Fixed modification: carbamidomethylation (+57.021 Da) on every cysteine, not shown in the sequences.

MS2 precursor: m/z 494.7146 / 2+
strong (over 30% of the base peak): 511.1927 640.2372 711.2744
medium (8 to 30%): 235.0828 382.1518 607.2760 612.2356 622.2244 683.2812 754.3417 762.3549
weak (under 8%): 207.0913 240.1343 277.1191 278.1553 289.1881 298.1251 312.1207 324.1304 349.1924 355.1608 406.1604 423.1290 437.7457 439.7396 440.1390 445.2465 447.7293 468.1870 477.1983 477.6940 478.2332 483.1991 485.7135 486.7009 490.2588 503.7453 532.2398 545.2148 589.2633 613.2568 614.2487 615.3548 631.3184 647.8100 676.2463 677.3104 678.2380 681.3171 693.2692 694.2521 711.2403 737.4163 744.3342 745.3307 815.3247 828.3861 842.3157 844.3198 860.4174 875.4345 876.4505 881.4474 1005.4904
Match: D[-18.0106]HFEEAMK (prob. 90%)
PTMs: dehydration on D1
Formula: C43H61N11O14S
Calculated monoisotopic mass: 987.4120 Da
Share of listed intensity explained: 71%
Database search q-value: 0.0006
Measured neutral mass: 987.415 Da
Stretches of unproven order: D1-H2
Ion assignments: 235.0828 is b2, 277.1191 is internal FE, 278.1553 is y2, 349.1924 is y3, 382.1518 is b3, 406.1604 is internal FEE, 477.1983 is internal FEEA, 478.2332 is y4, 483.1991 is a4, 485.7135 is parent-H2O²⁺, 511.1927 is b4, 589.2633 is y5-H2O, 607.2760 is y5, 622.2244 is b5-H2O, 640.2372 is b5, 683.2812 is a6, 693.2692 is b6-H2O, 711.2744 is b6, 754.3417 is y6, 842.3157 is b7

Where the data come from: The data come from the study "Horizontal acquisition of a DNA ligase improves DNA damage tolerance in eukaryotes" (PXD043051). Material from Adineta vaga was analysed. Recorded for this sample: material: whole animal soluble protein extract. The protein sample was treated with trypsin for digestion. The peptides were measured on timsTOF Pro.